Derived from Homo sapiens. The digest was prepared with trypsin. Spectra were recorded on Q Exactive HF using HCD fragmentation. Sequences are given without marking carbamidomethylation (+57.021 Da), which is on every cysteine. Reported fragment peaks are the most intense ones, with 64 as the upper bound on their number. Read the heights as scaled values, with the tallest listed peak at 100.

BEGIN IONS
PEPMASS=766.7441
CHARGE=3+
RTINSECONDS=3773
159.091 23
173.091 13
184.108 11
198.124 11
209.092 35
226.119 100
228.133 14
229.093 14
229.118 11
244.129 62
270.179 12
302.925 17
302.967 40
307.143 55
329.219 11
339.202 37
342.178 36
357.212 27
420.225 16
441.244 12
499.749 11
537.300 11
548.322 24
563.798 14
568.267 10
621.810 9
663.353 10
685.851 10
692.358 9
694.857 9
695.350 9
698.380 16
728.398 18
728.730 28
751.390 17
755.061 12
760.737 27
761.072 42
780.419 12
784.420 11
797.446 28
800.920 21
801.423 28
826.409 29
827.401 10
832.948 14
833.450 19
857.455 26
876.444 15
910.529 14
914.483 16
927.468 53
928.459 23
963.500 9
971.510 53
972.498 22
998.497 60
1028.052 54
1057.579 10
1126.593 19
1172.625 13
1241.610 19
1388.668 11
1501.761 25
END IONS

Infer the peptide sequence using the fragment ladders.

The precursor, m/z 766.7441 with charge state 3+, has neutral mass 2297.210 Da.

y ladder from the C-terminus, baseline water + proton = 19.018:
y2 307.143: +288.125 = a mass that would fit C(+57.02) + K
y3 420.225: +113.082 = L/I
y4 548.322: +128.097 = K
y5 663.353: +115.031 = D
y6 826.409: +163.056 = Y
y7 927.468: +101.059 = T
y8 998.497: +71.029 = A
y9 1126.593: +128.096 = K
y10 1241.610: +115.017 = D
y11 1388.668: +147.058 = F
y12 1501.761: +113.093 = L/I
Subtract the last y ion from the whole peptide (MH+): 796.46 = a gap, left open

b series, read from the N-terminus, beginning at a proton (1.007):
b2 244.129: +243.122 = a mass that would fit D + K, or R + S
b3 357.212: +113.083 = L/I
b(n) 698.380: +341.168 = a gap, left open
b(n) 797.446: +99.066 = V
b(n) 910.529: +113.083 = L/I
b(n) 1172.625: +262.096 = a mass that would fit D + F, or M + M

What the steps support is [243.122]L[341.168]VLFDKATYDKL[288.125]; they leave the rest open. L is written for L/I.

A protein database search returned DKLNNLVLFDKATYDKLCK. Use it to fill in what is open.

243.122 = DK (calculated 243.122)
341.168 = NNL (calculated 341.170)
288.125 = C[Carbamidomethyl]K (calculated 288.126)
The peptide's calculated mass is 2297.209 Da.

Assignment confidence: secure, 99%
Explained peaks:
| m/z | ion |
|---|---|
| 307.14 | y2 |
| 420.23 | y3 |
| 548.32 | y4 |
| 663.35 | y5 |
| 826.41 | y6 |
| 927.47 | y7 |
| 998.50 | y8 |
| 499.75 | y8++ |
| 1126.59 | y9 |
| 563.80 | y9++ |
| 1241.61 | y10 |
| 1388.67 | y11 |
| 694.86 | y11++ |
| 1501.76 | y12 |
| 751.39 | y12++ |
| 800.92 | y13++ |
| 857.46 | y14++ |
| 914.48 | y15++ |
| 971.51 | y16++ |
| 1028.05 | y17++ |
| 244.13 | b2 |
| 357.21 | b3 |
| 698.38 | b6 |
| 797.45 | b7 |
| 910.53 | b8 |
| 1172.63 | b10 |
| 685.85 | y11-H2O++ |
| 226.12 | b2-H2O |
| 339.20 | b3-H2O |
| 568.27 | b5-NH3 |
| 780.42 | b7-NH3 |
| 728.40 | b13-NH3++ |
| 329.22 | a3 |
| 760.74 | p-H2O+++ |
| 761.07 | p-NH3+++ |
| 173.09 | int. AT |
| 228.13 | int. LN |
| 229.09 | int. NN |
| 342.18 | int. LNN |
| 441.24 | int. NNLV |
| 801.42 | y13++ isotope |